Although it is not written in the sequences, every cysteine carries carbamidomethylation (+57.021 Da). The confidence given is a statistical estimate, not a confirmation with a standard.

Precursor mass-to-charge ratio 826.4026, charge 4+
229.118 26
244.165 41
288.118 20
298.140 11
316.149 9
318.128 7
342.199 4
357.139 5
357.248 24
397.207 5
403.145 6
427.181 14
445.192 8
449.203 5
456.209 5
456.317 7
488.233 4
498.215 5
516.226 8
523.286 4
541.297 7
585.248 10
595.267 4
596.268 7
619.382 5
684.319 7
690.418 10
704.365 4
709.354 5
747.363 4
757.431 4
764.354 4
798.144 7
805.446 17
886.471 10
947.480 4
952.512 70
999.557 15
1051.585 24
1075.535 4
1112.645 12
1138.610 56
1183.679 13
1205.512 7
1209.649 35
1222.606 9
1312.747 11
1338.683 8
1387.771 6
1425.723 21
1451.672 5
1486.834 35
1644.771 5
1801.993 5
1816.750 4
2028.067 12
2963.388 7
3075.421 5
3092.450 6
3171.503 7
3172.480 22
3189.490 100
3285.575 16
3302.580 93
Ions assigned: no assignments
Candidate sequences: unknown

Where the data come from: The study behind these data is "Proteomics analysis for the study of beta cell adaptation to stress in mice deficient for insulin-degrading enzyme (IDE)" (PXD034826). The biological source of the sample is Mus musculus. The sample: strain: NOD; material: pancreatic islets. Proteolysis: trypsin. Instrument | timsTOF. Note that fragments of known charge are reported as if singly charged.